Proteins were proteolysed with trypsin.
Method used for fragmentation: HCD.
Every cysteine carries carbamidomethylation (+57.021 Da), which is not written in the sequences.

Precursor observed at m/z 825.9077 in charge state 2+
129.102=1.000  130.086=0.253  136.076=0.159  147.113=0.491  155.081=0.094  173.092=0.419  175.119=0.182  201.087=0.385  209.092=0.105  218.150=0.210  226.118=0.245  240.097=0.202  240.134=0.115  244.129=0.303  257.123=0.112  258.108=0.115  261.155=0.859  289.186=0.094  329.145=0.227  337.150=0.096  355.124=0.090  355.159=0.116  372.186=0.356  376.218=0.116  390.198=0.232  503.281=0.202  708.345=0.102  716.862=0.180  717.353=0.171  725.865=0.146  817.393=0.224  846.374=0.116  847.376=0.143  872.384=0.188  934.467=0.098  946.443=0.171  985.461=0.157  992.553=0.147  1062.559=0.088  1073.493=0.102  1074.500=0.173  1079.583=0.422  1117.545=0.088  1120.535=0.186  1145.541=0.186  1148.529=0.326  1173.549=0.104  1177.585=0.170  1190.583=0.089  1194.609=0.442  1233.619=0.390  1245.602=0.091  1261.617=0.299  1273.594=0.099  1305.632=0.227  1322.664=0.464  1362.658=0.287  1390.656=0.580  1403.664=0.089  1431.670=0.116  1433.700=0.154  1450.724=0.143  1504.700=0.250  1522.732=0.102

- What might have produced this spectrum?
  AEQQDSGRLYLENK
Posterior probability: 0.99

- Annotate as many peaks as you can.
  y1: 147.113
y2: 261.155
y3: 390.198
y4: 503.281
y8: 992.553
y9: 1079.583
y10: 1194.609
y11: 1322.664
y12: 1450.724
y12(2+): 725.865
b2: 201.087
b3: 329.145
b8: 872.384
b9: 985.461
b10: 1148.529
b11: 1261.617
b12: 1390.656
b13: 1504.700
y1-H2O: 129.102
y1-NH3: 130.086
y2-NH3: 244.129
y3-H2O: 372.186
y9-NH3: 1062.559
y10-NH3: 1177.585
y11-NH3: 1305.632
y12-NH3: 1433.700
y12-H2O(2+): 716.862
y12-NH3(2+): 717.353
a2: 173.092
a10: 1120.535
a11: 1233.619
a12: 1362.658
p-NH3(2+): 817.393
int. EQ-H2O: 240.097
int. QQ: 257.123
int. EQ: 258.108
immonium Y: 136.076

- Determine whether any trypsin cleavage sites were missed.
  No cut occurred after R8, so the count is 1.

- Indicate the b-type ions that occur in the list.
  b2, b3, b8, b9, b10, b11, b12 and b13.

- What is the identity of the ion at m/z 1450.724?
  The annotation at m/z 1450.724 is y12, which stands for the last 12 residues (QQDSGRLYLENK), charge 1+.